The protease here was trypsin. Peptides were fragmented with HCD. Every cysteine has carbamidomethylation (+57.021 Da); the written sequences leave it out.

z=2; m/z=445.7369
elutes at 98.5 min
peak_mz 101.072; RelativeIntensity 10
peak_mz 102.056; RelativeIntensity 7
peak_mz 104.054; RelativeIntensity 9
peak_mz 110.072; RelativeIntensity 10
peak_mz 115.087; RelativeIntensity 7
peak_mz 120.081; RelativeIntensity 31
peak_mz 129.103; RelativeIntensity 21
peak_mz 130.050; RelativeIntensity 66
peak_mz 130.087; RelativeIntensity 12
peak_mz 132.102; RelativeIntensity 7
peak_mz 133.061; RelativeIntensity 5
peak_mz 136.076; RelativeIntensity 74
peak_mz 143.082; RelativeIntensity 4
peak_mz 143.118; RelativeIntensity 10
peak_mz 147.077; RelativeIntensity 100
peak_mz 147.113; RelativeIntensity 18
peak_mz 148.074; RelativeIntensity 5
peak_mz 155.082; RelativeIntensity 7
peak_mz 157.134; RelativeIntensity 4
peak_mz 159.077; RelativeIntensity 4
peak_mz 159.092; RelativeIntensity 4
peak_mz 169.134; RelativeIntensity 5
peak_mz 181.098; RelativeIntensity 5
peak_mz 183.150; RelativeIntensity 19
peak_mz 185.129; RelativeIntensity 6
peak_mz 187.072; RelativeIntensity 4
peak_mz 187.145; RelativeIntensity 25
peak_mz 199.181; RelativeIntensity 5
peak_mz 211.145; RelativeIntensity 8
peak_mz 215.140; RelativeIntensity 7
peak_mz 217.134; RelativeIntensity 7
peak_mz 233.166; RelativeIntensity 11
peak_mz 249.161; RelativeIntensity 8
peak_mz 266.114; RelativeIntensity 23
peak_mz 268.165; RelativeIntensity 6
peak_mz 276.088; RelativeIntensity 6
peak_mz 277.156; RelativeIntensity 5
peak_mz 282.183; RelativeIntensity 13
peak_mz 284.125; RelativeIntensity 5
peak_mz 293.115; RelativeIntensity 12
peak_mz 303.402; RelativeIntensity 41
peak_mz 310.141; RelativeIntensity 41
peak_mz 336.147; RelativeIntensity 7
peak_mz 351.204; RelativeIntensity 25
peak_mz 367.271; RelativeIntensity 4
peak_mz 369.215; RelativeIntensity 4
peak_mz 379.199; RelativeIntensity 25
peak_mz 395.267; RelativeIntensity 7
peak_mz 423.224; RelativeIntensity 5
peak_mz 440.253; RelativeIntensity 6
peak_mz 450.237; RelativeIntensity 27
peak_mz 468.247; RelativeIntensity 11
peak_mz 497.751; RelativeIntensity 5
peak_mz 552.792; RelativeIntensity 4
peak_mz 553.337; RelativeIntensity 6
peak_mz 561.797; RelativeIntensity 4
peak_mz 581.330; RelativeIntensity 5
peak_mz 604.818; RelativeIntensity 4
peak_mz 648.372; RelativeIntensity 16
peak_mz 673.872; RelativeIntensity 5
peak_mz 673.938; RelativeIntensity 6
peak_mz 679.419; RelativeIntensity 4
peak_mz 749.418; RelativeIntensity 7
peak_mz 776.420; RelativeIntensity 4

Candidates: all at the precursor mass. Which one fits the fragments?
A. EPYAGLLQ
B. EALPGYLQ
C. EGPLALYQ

Option C: EGPLALYQ.

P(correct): 0.95
Ion assignments: 101.072 -> immonium Q | 102.056 -> a1 | 130.050 -> y1-NH3 | 136.076 -> immonium Y | 147.077 -> y1 | 155.082 -> int(GP) | 157.134 -> int(LA-CO) | 159.077 -> a2 | 183.150 -> int(PL-CO) | 185.129 -> int(LA) | 187.072 -> b2 | 211.145 -> int(PL) | 249.161 -> int(LY-CO) | 266.114 -> b3-H2O | 268.165 -> int(GPL) | 277.156 -> int(LY) | 282.183 -> int(PLA) | 284.125 -> b3 | 293.115 -> y2-NH3 | 310.141 -> y2 | 379.199 -> b4-H2O | 395.267 -> int(PLAL) | 423.224 -> y3 | 440.253 -> a5 | 450.237 -> b5-H2O | 468.247 -> b5 | 553.337 -> a6 | 581.330 -> b6